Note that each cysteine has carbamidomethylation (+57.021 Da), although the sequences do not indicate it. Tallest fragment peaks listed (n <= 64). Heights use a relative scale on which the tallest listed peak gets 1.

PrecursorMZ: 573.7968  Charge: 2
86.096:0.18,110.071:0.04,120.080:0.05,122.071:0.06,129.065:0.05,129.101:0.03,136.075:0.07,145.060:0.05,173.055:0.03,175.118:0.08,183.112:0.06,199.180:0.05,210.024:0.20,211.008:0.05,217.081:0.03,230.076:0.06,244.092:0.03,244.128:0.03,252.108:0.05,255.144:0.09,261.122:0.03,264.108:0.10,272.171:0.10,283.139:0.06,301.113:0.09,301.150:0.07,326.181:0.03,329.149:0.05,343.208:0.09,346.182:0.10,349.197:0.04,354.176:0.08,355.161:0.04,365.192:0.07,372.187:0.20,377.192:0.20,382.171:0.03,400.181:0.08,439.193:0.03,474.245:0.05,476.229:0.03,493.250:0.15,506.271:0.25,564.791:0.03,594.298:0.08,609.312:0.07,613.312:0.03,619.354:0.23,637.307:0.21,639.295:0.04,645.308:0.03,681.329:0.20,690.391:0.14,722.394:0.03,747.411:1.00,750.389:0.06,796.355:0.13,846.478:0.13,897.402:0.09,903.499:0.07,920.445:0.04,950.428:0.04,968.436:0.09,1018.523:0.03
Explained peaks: 175.118 -> y1; 272.171 -> y2; 343.208 -> y3; 506.271 -> y4; 619.354 -> y5; 690.391 -> y6; 747.411 -> y7; 846.478 -> y8; 903.499 -> y9; 1018.523 -> y10; 129.065 -> b2; 244.092 -> b3; 301.113 -> b4; 400.181 -> b5; 255.144 -> y2-NH3; 326.181 -> y3-NH3; 382.171 -> b5-H2O; 439.193 -> b6-H2O; 372.187 -> a5; 564.791 -> parent-H2O^2; 145.060 -> GN(deam)-CO internal; 173.055 -> GN(deam) internal; 230.076 -> GN(deam)G internal; 86.096 -> imm L/I; 136.075 -> imm Y
Potential peptides:
1. AGN(deam)GVGAIYAPR: 99%
Chemical formula: C50H79N15O16 | Precursor mass error: -3.4 ppm | Intensity explained: 53% | Bonds covered: 10 of 11 | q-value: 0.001

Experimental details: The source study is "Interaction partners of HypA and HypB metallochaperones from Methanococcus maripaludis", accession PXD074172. Sample from Methanococcus maripaludis. Recorded for this sample: material: Strep-Tactin affinity-purified protein complexes. Peptides were generated by digestion with trypsin. Data acquired on Orbitrap Fusion Lumos.